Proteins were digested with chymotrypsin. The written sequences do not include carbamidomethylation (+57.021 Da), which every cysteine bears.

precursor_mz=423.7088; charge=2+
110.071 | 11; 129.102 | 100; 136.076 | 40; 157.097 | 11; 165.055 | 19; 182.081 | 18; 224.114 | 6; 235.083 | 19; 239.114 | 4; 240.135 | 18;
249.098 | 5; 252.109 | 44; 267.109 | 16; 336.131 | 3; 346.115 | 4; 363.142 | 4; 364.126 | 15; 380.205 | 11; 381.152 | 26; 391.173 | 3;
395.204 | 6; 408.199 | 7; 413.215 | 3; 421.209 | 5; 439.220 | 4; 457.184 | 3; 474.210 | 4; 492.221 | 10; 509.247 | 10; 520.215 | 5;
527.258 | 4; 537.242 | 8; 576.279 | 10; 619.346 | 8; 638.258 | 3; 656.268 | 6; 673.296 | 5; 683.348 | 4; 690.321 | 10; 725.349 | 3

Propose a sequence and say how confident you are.
#1 GVNHEKY - very high, 99%

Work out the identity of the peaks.
110.071: immonium H; 129.102: a2; 136.076: immonium Y; 157.097: b2; 182.081: y1; 224.114: int(NH-CO); 239.114: int(HE-CO); 249.098: int(HE-H2O); 252.109: int(NH); 267.109: int(HE); 363.142: int(NHE-H2O); 380.205: a4; 381.152: int(NHE); 391.173: b4-NH3; 395.204: int(HEK); 408.199: b4; 421.209: y3-H2O; 439.220: y3; 509.247: a5; 520.215: b5-NH3; 537.242: b5; 576.279: y4; 673.296: y5-NH3; 690.321: y5

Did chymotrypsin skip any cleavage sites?
Zero.

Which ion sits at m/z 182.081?
m/z 182.081: y1, the last residue (Y), charge 1+.

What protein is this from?
Glyceraldehyde-3-phosphate dehydrogenase 2 (gpd-2, P17329), residues 139 to 145; it is shared, with other genes numbering 3.